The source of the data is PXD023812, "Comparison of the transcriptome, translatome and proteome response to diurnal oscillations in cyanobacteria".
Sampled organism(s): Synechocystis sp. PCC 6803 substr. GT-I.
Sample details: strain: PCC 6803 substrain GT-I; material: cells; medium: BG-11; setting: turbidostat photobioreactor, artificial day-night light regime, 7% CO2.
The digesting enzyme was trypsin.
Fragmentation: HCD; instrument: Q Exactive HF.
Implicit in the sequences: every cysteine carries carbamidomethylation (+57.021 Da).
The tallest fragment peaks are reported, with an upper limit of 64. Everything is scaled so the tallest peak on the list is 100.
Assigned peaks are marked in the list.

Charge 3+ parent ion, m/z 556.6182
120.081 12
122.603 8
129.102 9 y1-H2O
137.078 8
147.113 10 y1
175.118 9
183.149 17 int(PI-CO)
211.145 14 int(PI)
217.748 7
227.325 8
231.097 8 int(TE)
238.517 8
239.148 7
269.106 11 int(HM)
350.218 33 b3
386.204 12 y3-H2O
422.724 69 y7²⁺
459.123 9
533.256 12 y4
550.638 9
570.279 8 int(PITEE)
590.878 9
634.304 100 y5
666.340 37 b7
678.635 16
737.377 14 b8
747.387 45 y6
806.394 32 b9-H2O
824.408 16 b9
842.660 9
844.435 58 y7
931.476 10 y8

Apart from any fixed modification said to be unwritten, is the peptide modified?
No, none.

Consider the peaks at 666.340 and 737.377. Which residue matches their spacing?
The difference is 71.037, which corresponds to alanine (A), residue mass 71.037.

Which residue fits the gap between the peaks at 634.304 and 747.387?
Peak-to-peak difference 113.083; matches leucine or isoleucine (L/I), residue mass 113.084.

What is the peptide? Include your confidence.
{"IVHMGGAASPITEEQK": "99%"}

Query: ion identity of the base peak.
That peak, m/z 634.304, is y5: the last 5 residues (TEEQK), charge 1+.